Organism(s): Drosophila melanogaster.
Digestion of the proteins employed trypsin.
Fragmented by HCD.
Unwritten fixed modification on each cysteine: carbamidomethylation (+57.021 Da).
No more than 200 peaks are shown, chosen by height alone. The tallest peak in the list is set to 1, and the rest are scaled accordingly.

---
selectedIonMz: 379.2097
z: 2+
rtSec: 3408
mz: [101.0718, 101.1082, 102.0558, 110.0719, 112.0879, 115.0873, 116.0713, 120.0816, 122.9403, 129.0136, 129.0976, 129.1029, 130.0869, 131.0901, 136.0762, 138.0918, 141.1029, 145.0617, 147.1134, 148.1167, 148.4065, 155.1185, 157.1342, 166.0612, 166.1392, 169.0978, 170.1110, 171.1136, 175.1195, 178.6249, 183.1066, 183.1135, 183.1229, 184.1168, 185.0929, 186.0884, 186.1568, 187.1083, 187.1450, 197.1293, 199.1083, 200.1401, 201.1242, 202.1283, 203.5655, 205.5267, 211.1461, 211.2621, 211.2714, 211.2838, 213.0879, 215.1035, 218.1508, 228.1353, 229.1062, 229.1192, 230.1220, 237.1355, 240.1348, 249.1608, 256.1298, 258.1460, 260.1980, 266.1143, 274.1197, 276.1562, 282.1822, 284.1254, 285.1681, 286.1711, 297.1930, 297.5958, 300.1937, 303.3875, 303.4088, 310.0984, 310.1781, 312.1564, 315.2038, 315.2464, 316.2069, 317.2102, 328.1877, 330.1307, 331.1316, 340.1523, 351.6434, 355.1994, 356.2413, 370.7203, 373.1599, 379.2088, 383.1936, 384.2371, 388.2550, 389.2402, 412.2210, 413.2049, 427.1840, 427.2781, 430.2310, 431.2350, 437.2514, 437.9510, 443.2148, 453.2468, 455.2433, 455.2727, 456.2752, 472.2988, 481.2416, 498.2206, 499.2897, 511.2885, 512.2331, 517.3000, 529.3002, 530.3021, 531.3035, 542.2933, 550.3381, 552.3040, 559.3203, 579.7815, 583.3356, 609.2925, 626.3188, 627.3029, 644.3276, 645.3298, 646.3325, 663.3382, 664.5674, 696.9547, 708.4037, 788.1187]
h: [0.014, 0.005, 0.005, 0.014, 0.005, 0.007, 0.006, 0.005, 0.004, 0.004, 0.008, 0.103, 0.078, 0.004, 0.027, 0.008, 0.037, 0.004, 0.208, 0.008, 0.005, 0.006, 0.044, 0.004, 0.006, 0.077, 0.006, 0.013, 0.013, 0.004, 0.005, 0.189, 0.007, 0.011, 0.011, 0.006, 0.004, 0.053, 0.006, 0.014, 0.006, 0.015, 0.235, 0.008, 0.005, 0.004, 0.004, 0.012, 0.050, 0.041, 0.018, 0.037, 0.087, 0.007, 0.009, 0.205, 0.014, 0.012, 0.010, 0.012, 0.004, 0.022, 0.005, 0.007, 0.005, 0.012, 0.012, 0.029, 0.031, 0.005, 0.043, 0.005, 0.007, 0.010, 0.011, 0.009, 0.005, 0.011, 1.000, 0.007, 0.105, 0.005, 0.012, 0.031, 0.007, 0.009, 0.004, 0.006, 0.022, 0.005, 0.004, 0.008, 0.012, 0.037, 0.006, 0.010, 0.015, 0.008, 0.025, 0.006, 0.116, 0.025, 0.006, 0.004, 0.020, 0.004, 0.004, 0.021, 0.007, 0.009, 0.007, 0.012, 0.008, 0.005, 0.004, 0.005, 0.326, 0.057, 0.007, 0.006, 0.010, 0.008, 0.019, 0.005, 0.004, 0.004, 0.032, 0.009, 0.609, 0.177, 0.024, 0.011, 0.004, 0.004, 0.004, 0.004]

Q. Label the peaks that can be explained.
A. 147.1134 is y1; 218.1508 is y2; 315.2038 is y3; 430.2310 is y4; 529.3002 is y5; 644.3276 is y6; 229.1192 is b2; 328.1877 is b3; 443.2148 is b4; 129.1029 is y1-H2O; 130.0869 is y1-NH3; 200.1401 is y2-H2O; 297.1930 is y3-H2O; 412.2210 is y4-H2O; 413.2049 is y4-NH3; 511.2885 is y5-H2O; 626.3188 is y6-H2O; 627.3029 is y6-NH3; 310.1781 is b3-H2O; 201.1242 is a2; 300.1937 is a3; 379.2088 is precursor++; 141.1029 is PA-CO internal; 169.0978 is PA internal; 185.0929 is DP-CO internal; 187.1083 is DV-CO internal; 213.0879 is DP internal; 215.1035 is DV internal; 284.1254 is DPA internal; 312.1564 is VDP internal; 330.1307 is DVD internal; 383.1936 is VDPA internal; 427.1840 is DVDP internal; 101.1082 is immonium K; 131.0901 is y1-NH3 M+1; 148.1167 is y1 M+1; 202.1283 is a2 M+1; 230.1220 is b2 M+1; 316.2069 is y3 M+1; 317.2102 is y3 M+2; 331.1316 is DVD internal M+1; 431.2350 is y4 M+1; 530.3021 is y5 M+1; 531.3035 is y5 M+2; 645.3298 is y6 M+1; 646.3325 is y6 M+2

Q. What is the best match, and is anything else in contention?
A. LDVDPAK
Est. probability: 0.99

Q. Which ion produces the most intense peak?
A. The annotation at m/z 315.2038 is y3, which stands for the last 3 residues (PAK), charge 1+.

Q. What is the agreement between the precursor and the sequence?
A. The expected m/z is 379.2082, making the error +4.1 ppm.